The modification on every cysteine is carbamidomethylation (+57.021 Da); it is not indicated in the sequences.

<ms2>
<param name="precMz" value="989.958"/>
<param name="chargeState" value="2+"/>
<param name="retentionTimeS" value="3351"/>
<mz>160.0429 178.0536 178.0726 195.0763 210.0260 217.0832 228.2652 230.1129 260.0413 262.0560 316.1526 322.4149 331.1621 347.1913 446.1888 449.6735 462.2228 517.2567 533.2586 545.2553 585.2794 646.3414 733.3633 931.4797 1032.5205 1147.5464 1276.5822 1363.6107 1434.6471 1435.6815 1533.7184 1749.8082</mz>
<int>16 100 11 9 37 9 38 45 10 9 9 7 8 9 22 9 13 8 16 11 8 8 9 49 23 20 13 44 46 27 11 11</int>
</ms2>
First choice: TQTDVASEDTPTSLADAEK
How sure: 99%
PTMs: none
Chemical formula: C80H131N21O37
Cleavages seen: 14 of 18
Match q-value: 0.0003
Annotated peaks: 347.1913 = y3+ | 462.2228 = y4+ | 533.2586 = y5+ | 646.3414 = y6+ | 733.3633 = y7+ | 931.4797 = y9+ | 1032.5205 = y10+ | 1147.5464 = y11+ | 1276.5822 = y12+ | 1363.6107 = y13+ | 1434.6471 = y14+ | 1533.7184 = y15+ | 1749.8082 = y17+ | 230.1129 = b2+ | 331.1621 = b3+ | 446.1888 = b4+ | 545.2553 = b5+ | 217.0832 = TD internal | 316.1526 = TDV internal

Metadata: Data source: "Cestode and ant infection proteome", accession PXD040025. Organism(s): Temnothorax nylanderi. enzyme=trypsin. Acquisition details: instrument Q Exactive HF, fragmentation HCD.